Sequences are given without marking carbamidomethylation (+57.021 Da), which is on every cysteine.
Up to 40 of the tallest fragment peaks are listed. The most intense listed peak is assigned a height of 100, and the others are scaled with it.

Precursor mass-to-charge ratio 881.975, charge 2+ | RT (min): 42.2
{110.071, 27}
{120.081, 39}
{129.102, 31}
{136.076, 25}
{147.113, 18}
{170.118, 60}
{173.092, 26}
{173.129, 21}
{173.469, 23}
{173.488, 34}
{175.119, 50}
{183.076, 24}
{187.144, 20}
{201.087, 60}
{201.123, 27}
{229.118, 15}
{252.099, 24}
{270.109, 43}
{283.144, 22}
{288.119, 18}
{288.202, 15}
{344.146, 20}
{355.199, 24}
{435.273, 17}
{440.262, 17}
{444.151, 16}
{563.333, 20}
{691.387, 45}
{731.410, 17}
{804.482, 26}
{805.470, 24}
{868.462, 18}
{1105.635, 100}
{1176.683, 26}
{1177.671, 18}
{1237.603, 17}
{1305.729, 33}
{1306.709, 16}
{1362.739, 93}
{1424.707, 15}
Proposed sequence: EASLGEASK[hydroxyisobutyryl]LQQFLR (90%)
Elemental formula: C77H127N21O26
Calculated monoisotopic mass: 1761.9261 Da
Backbone bonds with an ion: 12 of 14
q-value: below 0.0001
Source protein: Spectrin beta chain, non-erythrocytic 1 (Sptbn1, Q62261)
Position in protein: 1055-1069
Peak assignments: [(175.119, "y1"), (288.202, "y2"), (435.273, "y3"), (563.333, "y4"), (691.387, "y5"), (804.482, "y6"), (1105.635, "y8"), (1176.683, "y9"), (1305.729, "y10"), (1362.739, "y11"), (201.087, "b2"), (288.119, "b3"), (183.076, "b2-H2O"), (270.109, "b3-H2O"), (173.092, "a2"), (173.129, "internal SL-CO"), (201.123, "internal SL"), (120.081, "immonium F")]

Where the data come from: Taxon: Mus musculus. Enzyme: trypsin. Spectra were acquired by HCD fragmentation; the instrument was Q Exactive Plus.